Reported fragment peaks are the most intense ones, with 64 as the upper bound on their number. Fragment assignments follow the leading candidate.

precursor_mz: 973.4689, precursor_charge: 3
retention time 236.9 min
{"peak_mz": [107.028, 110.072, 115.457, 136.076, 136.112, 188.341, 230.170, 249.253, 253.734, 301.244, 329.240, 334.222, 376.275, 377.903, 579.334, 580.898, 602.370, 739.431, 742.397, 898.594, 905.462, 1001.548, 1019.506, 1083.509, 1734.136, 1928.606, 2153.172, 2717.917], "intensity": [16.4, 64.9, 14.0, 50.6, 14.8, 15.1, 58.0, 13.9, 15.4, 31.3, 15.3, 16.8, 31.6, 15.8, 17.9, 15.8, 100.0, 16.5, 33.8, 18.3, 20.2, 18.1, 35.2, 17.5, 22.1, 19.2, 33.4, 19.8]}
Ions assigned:
- y1, 376.275
- y3, 602.370
- y4, 739.431
- b1, 329.240
- b3, 579.334
- b4, 742.397
- b5, 905.462
- b6, 1019.506
- a1, 301.244
- Imm-H, 110.072
- Imm-Y, 136.076
- tag ion, 230.170
Peptide call: (+229.16)-VYSYYNLEETC(+45.99)TQFYHPEK(+229.16)
Posterior probability: 0.90
Not ruled out: none in contention
Chemical formula: C128[13C]8H194N26[15N]2O39S2 | Theoretical neutral mass: 2917.3708 Da | Error: +4.8 ppm | Cleavages seen: 8 of 18 | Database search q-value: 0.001 | Order taken from the database: Y2-S3, L7-Y15, P17-E18

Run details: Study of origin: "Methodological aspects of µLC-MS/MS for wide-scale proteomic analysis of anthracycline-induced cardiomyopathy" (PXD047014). In terms of species, the sample is from Oryctolagus cuniculus. Sample details: strain: New Zealand White; material: left ventricular myocardium; tmt channels: daunorubicin-treated and saline control, 3 animals each. Proteolysis: trypsin. Tandem mass spectra were obtained on Q Exactive by means of HCD fragmentation.